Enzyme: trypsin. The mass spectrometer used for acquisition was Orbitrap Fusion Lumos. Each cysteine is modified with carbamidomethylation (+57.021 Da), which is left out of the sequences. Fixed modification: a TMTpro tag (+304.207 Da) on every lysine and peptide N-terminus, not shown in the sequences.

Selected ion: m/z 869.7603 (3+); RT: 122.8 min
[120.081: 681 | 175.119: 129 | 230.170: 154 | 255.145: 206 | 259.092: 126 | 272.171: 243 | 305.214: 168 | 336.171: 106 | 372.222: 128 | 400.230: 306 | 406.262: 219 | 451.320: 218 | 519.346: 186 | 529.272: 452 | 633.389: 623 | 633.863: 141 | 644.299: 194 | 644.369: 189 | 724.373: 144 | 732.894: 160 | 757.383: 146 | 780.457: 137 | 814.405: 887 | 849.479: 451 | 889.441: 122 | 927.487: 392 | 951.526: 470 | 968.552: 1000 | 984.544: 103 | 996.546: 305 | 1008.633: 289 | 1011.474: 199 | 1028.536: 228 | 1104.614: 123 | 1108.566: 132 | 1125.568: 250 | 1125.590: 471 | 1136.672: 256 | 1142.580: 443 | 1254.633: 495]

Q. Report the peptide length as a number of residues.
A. The peptide has 20 residues.

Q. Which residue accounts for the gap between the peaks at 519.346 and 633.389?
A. It works out to 114.043, which fits asparagine (N) (residue mass 114.043).

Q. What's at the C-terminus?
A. R (arginine).

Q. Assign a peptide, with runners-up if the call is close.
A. TLNFS(+79.97)FEELNTLGLDEGAPR (almost certain)

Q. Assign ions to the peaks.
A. [(120.081, "imm. F"), (175.119, "y1"), (255.145, "y2-NH3"), (259.092, "int(EE)"), (272.171, "y2"), (305.214, "cleaved tag"), (400.230, "y4"), (406.262, "b1"), (519.346, "b2"), (529.272, "y5"), (633.389, "b3"), (644.299, "y6"), (757.383, "y7"), (780.457, "b4"), (814.405, "y8"), (849.479, "b5-H3PO4"), (927.487, "y9"), (996.546, "b6-H3PO4"), (1028.536, "y10"), (1125.590, "b7-H3PO4"), (1142.580, "y11"), (1254.633, "b8-H3PO4")]

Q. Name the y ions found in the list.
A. y1, y2, y4, y5, y6, y7, y8, y9, y10 and y11.

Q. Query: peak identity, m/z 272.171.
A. What appears at m/z 272.171 is y2, namely the last 2 residues (PR), charge 1+.

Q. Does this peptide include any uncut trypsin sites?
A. No, none.